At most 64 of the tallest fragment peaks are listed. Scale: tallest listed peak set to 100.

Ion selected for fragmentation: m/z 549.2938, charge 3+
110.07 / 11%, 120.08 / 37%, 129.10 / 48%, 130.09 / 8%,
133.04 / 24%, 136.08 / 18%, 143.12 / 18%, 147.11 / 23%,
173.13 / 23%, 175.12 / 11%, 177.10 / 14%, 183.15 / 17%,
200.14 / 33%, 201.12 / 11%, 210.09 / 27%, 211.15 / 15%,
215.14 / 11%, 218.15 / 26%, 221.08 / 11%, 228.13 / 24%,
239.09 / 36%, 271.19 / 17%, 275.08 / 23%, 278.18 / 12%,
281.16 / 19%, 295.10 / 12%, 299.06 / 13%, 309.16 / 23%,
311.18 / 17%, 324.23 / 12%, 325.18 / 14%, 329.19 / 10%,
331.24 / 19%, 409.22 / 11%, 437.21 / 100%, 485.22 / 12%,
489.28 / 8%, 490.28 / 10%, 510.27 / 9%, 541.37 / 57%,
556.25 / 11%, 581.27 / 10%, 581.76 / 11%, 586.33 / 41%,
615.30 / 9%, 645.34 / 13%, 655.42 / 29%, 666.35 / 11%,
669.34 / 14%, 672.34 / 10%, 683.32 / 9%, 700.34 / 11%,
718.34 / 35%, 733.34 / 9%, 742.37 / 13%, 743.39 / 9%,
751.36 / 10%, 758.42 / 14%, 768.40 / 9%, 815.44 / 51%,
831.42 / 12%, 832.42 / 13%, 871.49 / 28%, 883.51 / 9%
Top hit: MKELESIC[Carbamidomethyl]NPIIAK
Probability: 99%
Modified residues: carbamidomethylation on C8
Elemental formula: C71H124N18O22S2
Mass error: +1.0 ppm
Intensity explained: 36%
Backbone bonds with an ion: 7 of 13
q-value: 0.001
Assigned peaks: y1-18 (129.10), y1-17 (130.09), C(cam) immonium (133.04), y1 (147.11), y2-18 (200.14), y2-17 (201.12), y2 (218.15), y5^2+ (271.19), internal-PII (324.23), internal-NPI (325.18), y3 (331.24), internal-IC[Carbamidomethyl]NP (485.22), y5 (541.37), y6 (655.42), b6-18 (700.34), b6 (718.34), y7 (815.44), b7 (831.42)

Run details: The analysed material came from Arabidopsis thaliana. Recorded for this sample: genotype: PRR9:PRR9-GFP transgenic; material: seedlings; treatment: blue light 40 µmol m-2 s-1; time: 5 h blue light from ZT0 (ZT5); medium: MS medium with 3% sucrose; extract: GFP-Trap immunoprecipitation of PRR9-GFP, on-bead trypsin digest. enzyme=trypsin. Note that the data were acquired on Orbitrap Fusion Lumos with HCD fragmentation.